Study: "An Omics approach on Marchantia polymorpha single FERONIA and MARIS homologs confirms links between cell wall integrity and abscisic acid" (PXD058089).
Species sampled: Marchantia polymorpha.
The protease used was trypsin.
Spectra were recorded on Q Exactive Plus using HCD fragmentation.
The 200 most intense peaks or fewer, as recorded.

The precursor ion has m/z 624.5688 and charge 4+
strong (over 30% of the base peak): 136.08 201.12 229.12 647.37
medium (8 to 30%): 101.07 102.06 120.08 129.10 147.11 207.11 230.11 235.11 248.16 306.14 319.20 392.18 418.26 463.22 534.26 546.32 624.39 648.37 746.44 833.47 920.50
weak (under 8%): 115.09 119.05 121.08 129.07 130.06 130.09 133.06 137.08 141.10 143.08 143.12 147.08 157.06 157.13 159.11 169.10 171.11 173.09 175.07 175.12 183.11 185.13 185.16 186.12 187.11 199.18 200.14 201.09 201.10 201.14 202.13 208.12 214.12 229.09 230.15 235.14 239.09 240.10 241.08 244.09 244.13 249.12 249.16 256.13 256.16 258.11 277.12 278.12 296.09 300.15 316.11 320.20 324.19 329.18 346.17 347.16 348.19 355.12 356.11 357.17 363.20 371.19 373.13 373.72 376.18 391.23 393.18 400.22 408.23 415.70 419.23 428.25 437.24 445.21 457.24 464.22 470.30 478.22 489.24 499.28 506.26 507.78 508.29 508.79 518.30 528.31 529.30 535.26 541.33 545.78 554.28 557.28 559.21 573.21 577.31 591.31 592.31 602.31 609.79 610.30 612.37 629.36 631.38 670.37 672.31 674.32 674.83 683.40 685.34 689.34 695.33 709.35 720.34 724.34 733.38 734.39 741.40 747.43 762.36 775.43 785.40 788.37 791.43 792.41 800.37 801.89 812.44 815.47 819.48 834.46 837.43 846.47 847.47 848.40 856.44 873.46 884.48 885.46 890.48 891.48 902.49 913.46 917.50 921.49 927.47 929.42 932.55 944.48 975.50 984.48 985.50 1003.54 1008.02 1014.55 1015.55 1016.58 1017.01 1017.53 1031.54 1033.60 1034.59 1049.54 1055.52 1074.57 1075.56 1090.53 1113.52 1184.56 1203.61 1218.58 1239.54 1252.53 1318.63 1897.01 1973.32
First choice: DLYAALDKIAEDQESSVTQVATK (firm)
Calculated mass: 2494.2439 Da | Precursor error: +0.9 ppm | Residues the ladder does not order: D1-L2, L6-D7, K8-I9, D12-Q13
Explained peaks: {"101.07": "imm. Q", "102.06": "imm. E", "115.09": "int. AA-CO", "129.10": "y1-H2O", "130.09": "y1-NH3", "136.08": "imm. Y", "137.08": "imm. Y 13C", "143.08": "int. AA", "143.12": "int. VA-CO", "147.08": "int. SS-CO", "147.11": "y1", "157.06": "int. SS-H2O", "157.13": "int. AL-CO", "159.11": "int. SV-CO", "169.10": "int. SV-H2O", "171.11": "int. VA", "173.09": "int. AT", "175.07": "int. SS", "185.13": "int. AL", "187.11": "int. SV", "201.09": "int. AE", "201.12": "a2", "202.13": "a2 13C", "207.11": "int. YA-CO", "208.12": "int. YA-CO 13C", "229.12": "b2", "230.11": "int. TQ", "230.15": "y2-H2O", "235.11": "int. YA", "240.10": "int. QE-H2O", "244.09": "int. DQ", "244.13": "int. DK", "248.16": "y2", "249.16": "y2 13C", "256.16": "int. AAL", "258.11": "int. QE", "300.15": "int. ALD", "306.14": "int. YAA", "316.11": "int. AED", "319.20": "y3", "320.20": "y3 13C", "324.19": "y6++", "329.18": "int. VTQ", "348.19": "int. LYA", "355.12": "int. EDQ-H2O", "371.19": "int. AALD", "373.13": "int. EDQ", "373.72": "y7++", "392.18": "b3", "393.18": "b3 13C", "400.22": "int. TQVA", "408.23": "y8-H2O++", "418.26": "y4", "419.23": "int. LYAA", "428.25": "int. ALDK", "445.21": "b4-H2O", "463.22": "b4", "464.22": "b4 13C", "470.30": "int. LDKI", "506.26": "a5", "528.31": "y5-H2O", "529.30": "y5-NH3", "534.26": "b5", "535.26": "b5 13C", "546.32": "y5", "602.31": "b11++", "629.36": "y6-H2O", "647.37": "y6", "648.37": "y6 13C", "746.44": "y7", "762.36": "b7", "788.37": "b14++", "815.47": "y8-H2O", "833.47": "y8", "902.49": "y9-H2O", "920.50": "y9", "1003.54": "b9", "1008.02": "y19-H2O++", "1017.01": "y19++", "1031.54": "y10-H2O", "1049.54": "y10", "1074.57": "b10", "1203.61": "b11"}